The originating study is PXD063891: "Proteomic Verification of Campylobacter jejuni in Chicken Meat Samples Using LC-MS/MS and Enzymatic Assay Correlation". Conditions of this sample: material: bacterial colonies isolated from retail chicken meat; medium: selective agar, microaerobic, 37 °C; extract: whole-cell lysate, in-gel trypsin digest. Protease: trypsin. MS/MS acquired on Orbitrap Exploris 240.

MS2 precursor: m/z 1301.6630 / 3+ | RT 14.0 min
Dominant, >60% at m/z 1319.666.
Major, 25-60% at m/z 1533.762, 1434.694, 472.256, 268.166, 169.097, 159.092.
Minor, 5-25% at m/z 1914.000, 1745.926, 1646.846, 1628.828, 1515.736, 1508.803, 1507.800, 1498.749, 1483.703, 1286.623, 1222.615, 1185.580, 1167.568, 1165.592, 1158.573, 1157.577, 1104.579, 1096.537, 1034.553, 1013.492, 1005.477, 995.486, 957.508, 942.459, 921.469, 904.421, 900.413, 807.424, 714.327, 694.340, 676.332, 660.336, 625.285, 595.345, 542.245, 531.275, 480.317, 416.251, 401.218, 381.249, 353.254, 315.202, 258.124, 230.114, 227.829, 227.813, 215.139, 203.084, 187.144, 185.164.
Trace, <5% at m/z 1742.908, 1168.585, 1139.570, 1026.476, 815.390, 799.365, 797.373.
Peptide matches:
1. TLWAPDDTITATTQIEGSAPAVIVDPGM[Oxidation]LNLYDTPAK as its M+1 isotope (confidence 0.90)
Mods: oxidation on M28; Formula: C173H273N41O59S; Order not shown by the fragments: T1-L2, P5-D7, T10-A11, T13-Q14, E16-M28, P35-K37
Peak assignments:
ion	m/z
y3	315.202
y4	416.251
y5	531.275
y6	694.340
y7	807.424
y8	921.469
y9	1034.553
b2	215.139
b3	401.218
b4	472.256
b7	799.365
b8	900.413
b9	1013.492
b11	1185.580
b12	1286.623
b14	1515.736
b15	1628.828
y6-H2O	676.332
b9-H2O	995.486
b10-H2O	1096.537
b11-H2O	1167.568
a2	187.144
a11	1157.577
internal-PAV	268.166
internal-PAVI	381.249
internal-PAVIV	480.317
internal-PDDTI	542.245
internal-PAVIVD	595.345
immonium W	159.092
a11 M+1	1158.573